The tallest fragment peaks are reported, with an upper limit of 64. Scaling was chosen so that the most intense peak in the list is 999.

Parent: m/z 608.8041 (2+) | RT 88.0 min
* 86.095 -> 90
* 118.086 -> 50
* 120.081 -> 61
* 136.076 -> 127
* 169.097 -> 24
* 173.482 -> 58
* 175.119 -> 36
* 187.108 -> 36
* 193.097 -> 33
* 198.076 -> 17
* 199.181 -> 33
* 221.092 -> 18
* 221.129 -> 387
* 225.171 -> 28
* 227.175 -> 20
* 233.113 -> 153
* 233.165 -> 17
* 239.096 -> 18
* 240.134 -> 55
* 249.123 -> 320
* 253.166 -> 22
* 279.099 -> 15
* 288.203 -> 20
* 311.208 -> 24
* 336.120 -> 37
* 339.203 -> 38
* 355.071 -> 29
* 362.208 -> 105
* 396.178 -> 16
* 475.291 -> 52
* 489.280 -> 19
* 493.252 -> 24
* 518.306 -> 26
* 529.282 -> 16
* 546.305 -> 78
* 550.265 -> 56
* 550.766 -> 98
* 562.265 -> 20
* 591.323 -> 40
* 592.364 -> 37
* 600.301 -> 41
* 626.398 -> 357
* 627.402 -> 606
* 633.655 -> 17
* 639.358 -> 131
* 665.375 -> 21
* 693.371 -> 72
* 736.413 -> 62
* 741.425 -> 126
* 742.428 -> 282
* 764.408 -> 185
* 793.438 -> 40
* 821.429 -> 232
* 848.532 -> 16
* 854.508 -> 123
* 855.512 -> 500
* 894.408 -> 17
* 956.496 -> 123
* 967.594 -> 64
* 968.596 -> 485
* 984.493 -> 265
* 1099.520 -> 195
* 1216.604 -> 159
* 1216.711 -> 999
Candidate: RLFEFAGYDV
Reliability: confident, 99%
Modified residues: none
Formula: C58H81N13O16
Monoisotopic mass: 1215.5924 Da
Precursor error: +1.0 ppm
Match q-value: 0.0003
Protein: Arginine--tRNA ligase, cytoplasmic (RARS1, P54136)
Protein positions: 223-232
Organism: Homo sapiens
Residues whose order the peaks leave open: R1-E4
Peak annotations: 118.086 -> y1; 233.113 -> y2; 396.178 -> y3; 546.305 -> b4; 693.371 -> b5; 764.408 -> b6; 821.429 -> b7; 984.493 -> b8; 1099.520 -> b9; 550.265 -> b9²⁺; 253.166 -> b2-NH3; 529.282 -> b4-NH3; 518.306 -> a4; 665.375 -> a5; 736.413 -> a6; 793.438 -> a7; 956.496 -> a8; 1216.604 -> precursor; 336.120 -> int(GYD); 86.095 -> Imm-L/I; 120.081 -> Imm-F; 136.076 -> Imm-Y

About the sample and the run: Derived from Homo sapiens. Sample details: run type: fraction series; strain: SK-N-MC expressing HLA-A*02:01; material: cells; health: Ewing sarcoma; treatment: untreated; extract: HLA class I peptides (bb7.2 immunoprecipitation); fraction: 3. No protease was added before measurement. The data come from Orbitrap Fusion.